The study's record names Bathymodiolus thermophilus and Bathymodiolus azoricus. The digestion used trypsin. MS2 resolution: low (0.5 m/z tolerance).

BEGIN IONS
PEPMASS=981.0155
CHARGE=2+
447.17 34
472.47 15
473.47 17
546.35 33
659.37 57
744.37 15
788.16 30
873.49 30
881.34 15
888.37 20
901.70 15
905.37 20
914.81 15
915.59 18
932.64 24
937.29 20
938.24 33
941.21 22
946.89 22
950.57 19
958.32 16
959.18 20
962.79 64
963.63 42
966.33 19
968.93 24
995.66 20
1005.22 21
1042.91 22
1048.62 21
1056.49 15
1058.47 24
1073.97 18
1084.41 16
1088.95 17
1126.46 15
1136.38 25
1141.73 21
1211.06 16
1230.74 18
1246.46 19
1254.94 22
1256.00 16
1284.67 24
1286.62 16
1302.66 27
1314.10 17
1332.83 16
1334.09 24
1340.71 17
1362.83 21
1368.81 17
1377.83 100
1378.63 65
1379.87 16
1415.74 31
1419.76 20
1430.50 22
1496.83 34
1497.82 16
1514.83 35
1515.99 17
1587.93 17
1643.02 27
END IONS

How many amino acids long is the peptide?
Peptide length = 18 residues.

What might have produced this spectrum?
* DLLSLSDETNTLLVQGSR, secure

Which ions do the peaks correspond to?
447.17 y4
546.35 y5
659.37 y6
744.37 b7
873.49 y8 or b8
1284.67 b12-H2O
1302.66 b12
1332.83 y12
1415.74 b13
1419.76 y13
1496.83 b14-H2O
1514.83 b14
1515.99 b14 iso1
1643.02 b15

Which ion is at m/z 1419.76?
The peak at m/z 1419.76 is the ion y13, which here means the last 13 residues (SDETNTLLVQGSR), charge 1+.

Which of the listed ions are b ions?
b7, b12, b13, b14 and b15.